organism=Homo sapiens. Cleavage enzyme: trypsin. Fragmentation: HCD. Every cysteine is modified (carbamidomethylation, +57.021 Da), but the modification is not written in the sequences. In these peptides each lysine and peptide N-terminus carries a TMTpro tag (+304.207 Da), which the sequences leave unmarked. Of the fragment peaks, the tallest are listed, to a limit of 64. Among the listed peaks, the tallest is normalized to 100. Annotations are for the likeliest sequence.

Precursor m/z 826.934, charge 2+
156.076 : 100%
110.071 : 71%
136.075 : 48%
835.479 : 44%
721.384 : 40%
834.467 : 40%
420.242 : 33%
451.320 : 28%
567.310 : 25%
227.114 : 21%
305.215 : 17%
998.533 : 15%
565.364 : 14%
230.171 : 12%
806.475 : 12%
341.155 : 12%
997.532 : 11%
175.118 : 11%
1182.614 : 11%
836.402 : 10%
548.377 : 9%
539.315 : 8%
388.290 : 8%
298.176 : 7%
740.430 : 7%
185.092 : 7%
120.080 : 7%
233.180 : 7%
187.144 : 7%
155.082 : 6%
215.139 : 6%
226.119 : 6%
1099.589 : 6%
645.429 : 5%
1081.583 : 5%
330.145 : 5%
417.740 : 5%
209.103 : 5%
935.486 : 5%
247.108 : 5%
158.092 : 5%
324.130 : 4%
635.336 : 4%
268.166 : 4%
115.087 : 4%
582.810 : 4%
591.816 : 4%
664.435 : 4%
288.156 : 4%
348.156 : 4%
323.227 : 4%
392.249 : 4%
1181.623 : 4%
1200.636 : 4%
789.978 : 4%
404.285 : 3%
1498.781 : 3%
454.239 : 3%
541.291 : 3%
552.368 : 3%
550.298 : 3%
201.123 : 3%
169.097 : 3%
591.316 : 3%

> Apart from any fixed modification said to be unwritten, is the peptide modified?
None to report.

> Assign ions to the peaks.
156.076: y1 +H
227.114: y2 +A
341.155: y3 +N
454.239: y4 +I
420.242: b1 +D
567.310: b2 +F
721.384: b4 +PG
834.467: b5 +I
997.532: b6 +Y
209.103: y2-H2O
324.130: y3-NH3
1181.623: b8-H2O
392.249: a1
539.315: a2
806.475: a5
155.082: internal-PG
187.144: internal-TI-CO
215.139: internal-TI
268.166: internal-PGI
110.071: imm H
120.080: imm F
136.075: imm Y
305.215: whole tag

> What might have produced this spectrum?
DFPGIYTTINAH
ID confidence: high, 99%

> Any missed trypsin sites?
None.

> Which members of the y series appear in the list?
y1, y2, y3 and y4.